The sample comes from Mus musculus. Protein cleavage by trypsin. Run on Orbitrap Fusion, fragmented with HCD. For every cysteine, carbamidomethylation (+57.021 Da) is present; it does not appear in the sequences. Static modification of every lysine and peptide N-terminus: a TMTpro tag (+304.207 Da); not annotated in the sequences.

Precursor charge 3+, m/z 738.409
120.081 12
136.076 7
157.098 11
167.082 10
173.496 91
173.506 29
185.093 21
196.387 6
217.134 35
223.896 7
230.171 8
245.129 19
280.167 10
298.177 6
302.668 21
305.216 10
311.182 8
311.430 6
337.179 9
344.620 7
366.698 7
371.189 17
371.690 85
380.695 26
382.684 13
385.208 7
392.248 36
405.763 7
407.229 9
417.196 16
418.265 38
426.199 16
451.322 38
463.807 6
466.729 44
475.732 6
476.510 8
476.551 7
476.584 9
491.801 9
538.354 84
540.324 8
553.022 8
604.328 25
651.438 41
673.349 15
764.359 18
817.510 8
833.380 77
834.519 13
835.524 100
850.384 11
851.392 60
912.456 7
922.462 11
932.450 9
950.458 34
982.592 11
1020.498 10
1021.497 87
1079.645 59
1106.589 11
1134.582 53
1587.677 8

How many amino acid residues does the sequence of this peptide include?
Residue count: 15.

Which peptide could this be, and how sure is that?
* SPDCSVALPFPSISK (confident, 99%)

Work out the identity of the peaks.
y1 at 451.322 | y2 at 538.354 | y3 at 651.438 | y5 at 835.524 | y5++ at 418.265 | y6 at 982.592 | y6++ at 491.801 | y7 at 1079.645 | y7++ at 540.324 | b1 at 392.248 | b3 at 604.328 | b4 at 764.359 | b5 at 851.392 | b6 at 950.458 | b7 at 1021.497 | b8 at 1134.582 | y5-H2O at 817.510 | b5-H2O at 833.380 | b6-H2O at 932.450 | a6 at 922.462 | a8 at 1106.589 | internal PS-CO at 157.098 | internal PS-H2O at 167.082 | internal PS at 185.093 | internal PF-CO at 217.134 | internal PF at 245.129 | internal PSI-H2O at 280.167 | internal PSI at 298.177 | internal PSIS at 385.208 | immonium F at 120.081 | intact tag at 305.216

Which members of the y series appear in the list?
y1, y2, y3, y5, y6 and y7.